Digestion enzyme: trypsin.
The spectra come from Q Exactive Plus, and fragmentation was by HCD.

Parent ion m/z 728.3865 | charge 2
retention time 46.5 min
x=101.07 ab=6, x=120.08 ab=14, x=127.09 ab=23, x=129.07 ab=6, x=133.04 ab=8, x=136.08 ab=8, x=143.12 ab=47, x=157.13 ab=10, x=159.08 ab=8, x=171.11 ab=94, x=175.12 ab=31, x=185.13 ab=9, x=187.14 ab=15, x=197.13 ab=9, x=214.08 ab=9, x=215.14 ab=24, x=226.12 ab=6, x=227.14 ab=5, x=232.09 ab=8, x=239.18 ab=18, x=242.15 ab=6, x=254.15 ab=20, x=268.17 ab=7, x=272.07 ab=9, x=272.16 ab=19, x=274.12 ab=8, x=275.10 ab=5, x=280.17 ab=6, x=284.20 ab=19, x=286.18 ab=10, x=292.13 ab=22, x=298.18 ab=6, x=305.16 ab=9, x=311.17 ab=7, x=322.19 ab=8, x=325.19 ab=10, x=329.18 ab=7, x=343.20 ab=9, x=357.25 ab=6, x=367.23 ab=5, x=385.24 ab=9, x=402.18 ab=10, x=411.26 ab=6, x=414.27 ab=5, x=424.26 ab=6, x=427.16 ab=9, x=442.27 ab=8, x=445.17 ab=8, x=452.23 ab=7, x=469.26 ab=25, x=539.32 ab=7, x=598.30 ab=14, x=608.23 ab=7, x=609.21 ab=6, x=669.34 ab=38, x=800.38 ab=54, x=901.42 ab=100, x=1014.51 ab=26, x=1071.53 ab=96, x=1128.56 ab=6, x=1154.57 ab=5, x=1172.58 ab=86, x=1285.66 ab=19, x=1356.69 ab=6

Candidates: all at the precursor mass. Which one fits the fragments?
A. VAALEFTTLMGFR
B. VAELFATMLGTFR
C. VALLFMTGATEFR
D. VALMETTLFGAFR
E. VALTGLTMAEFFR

VALTGLTMAEFFR, option E. Matches (b and y ions) = 6 for A, 5 for B, 7 for C, 7 for D and 16 for E.

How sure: 0.99
Peak labels:
imm F 120.08
a2+ 143.12
int(AL-CO) 157.13
int(TG) 159.08
b2+ 171.11
y1+ 175.12
int(AL) 185.13
int(LT-CO) 187.14
int(LT-H2O) 197.13
int(LT) 215.14
int(LTG-H2O) 254.15
int(ALT-H2O) 268.17
int(LTG) 272.16
b3+ 284.20
int(ALT) 286.18
y2-NH3+ 305.16
y2+ 322.19
int(ALTG) 343.20
a4+ 357.25
b4-H2O+ 367.23
b4+ 385.24
a5+ 414.27
b5-H2O+ 424.26
b5+ 442.27
y3-NH3+ 452.23
y3+ 469.26
y4+ 598.30
y5+ 669.34
y6+ 800.38
y7+ 901.42
y8+ 1014.51
y9+ 1071.53
y10-H2O+ 1154.57
y10+ 1172.58
y11+ 1285.66
y12+ 1356.69